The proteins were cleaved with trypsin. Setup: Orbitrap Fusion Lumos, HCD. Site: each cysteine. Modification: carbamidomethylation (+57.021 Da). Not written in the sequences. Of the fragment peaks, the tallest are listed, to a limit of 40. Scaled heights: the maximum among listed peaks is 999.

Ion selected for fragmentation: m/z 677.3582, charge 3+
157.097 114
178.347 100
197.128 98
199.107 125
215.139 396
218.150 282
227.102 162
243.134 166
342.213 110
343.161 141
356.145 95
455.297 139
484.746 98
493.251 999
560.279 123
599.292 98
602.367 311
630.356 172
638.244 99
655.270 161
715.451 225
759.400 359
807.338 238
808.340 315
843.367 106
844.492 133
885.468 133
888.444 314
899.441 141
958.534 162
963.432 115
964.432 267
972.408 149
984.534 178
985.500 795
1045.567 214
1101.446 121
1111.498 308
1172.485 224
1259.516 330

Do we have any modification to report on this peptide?
The answer is no.

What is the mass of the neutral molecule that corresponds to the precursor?
It comes to 2029.053 Da, via (m/z − 1.00728) × 3.

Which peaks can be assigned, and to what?
218.15 is y2+ +AK, 630.36 is y6+, 759.40 is y7+ +E, 888.44 is y8+ +E, 985.50 is y9+ +P, 493.25 is y9++, 455.30 is b5+, 602.37 is b6+ +F, 715.45 is b7+ +L, 844.49 is b8+ +E, 958.53 is b10+ +GG, 1045.57 is b11+ +S, 157.10 is internal VG, 199.11 is internal PE-CO, 215.14 is internal LE-CO, 227.10 is internal PE, 243.13 is internal LE, 356.15 is internal PEE, 655.27 is internal PEENNA

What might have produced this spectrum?
KVVGAFLEGGSPEENNAIAK - 99%

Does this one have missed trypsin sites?
1, namely after K1.

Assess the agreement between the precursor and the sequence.
Since the calculated m/z is 677.3566, the error works out to +2.3 ppm.